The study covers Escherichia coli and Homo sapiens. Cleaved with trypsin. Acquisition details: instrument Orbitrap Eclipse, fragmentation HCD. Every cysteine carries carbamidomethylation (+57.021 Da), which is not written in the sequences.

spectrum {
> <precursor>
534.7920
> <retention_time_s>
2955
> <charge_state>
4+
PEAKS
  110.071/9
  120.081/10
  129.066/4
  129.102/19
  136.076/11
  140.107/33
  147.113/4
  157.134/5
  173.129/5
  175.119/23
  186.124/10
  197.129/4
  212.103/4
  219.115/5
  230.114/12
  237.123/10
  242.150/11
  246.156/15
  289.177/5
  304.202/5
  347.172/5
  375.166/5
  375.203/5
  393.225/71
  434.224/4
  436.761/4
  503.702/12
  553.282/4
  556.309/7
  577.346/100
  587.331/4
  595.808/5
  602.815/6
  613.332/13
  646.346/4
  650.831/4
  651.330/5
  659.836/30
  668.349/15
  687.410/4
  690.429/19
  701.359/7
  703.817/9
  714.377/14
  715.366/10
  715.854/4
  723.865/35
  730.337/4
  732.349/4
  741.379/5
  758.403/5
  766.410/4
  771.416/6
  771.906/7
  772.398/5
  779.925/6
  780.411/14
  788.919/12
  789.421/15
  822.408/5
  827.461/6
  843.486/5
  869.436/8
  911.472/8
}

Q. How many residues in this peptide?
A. 19 residues long.

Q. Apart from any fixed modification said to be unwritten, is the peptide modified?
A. Yes. Modification list: propionylation on K16.

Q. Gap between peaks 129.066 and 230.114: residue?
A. Gap: 101.048 | Match: threonine (T) | Residue mass: 101.048

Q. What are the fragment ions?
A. 175.119 = y1 +R; 246.156 = y2 +A; 393.225 = y3 +F; 577.346 = y4 +K[+56.0262]; 289.177 = y4^2; 690.429 = y5 +L; 129.066 = b2 +GA; 230.114 = b3 +T; 911.472 = b9; 553.282 = b11^2 +HG; 602.815 = b12^2 +V; 659.836 = b13^2 +N; 723.865 = b14^2 +Q; 780.411 = b15^2 +L; 212.103 = b3-H2O; 375.166 = b4-H2O; 650.831 = b13-H2O^2; 651.330 = b13-NH3^2; 186.124 = int GK; 197.129 = int PV; 219.115 = int FA; 242.150 = int QL; 110.071 = imm(H); 120.081 = imm(F); 136.076 = imm(Y)

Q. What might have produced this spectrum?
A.
1. GATYGKPVHHGVNQLK[+56.0262]FAR | 90%